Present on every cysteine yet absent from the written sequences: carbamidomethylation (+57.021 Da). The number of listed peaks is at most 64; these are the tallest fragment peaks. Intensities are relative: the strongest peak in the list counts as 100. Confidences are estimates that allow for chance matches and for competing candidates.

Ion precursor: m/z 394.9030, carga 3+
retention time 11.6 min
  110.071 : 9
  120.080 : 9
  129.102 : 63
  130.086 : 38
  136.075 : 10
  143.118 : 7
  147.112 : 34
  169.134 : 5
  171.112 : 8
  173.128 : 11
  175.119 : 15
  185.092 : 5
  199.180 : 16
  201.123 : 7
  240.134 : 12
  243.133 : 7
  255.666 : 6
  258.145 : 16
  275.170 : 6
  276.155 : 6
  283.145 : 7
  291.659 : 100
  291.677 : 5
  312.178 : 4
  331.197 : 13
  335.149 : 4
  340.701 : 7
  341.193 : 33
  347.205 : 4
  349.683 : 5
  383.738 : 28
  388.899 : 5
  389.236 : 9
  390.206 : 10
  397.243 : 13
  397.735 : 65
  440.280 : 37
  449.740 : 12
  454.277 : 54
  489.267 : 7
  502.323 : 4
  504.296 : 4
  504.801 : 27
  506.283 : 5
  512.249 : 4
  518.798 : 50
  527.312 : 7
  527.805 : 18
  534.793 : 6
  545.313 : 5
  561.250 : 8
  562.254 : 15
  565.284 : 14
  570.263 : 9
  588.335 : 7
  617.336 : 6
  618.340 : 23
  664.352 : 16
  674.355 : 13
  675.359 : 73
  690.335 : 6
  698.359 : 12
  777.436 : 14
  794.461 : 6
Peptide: GRRPDVILEK
Match probability: 99%
Other possibilities: none
Chemical formula: C51H91N17O15
Calculated mass: 1181.6881 Da
Error: -0.7 ppm
Backbone bonds with an ion: 5 of 9
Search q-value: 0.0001
Protein: Cysteine-rich protein 2-binding protein (KAT14, Q9H8E8)
Protein's organism: Homo sapiens
Measured neutral mass: 1181.687 Da
Stretches of unproven order: G1-D5
Peak assignments: y1-H2O 129.102 | y1-NH3 130.086 | y1 147.112 | internal-LE 243.133 | y2-H2O 258.145 | y2 276.155 | b5-NH3 2+ 283.145 | b5 2+ 291.659 | b6 2+ 341.193 | prec-H2O 3+ 388.899 | y3 389.236 | b7 2+ 397.735 | b8 2+ 454.277 | y4 502.323 | b9 2+ 518.798 | b5-NH3 565.284 | b6-NH3 664.352 | b7-NH3 777.436 | b7 794.461

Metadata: The sample was taken from Homo sapiens. The sample: strain: JVM2; material: nuclear protein extract; genotype: BioID2-SOX11 fusion; treatment: doxycycline 0.1 ug/mL and biotin 50 uM; time: 24 h; extract: streptavidin pull-down of biotinylated proteins. Protease: trypsin. The peptide ions were fragmented by HCD; the mass spectrometer was Orbitrap Fusion Lumos.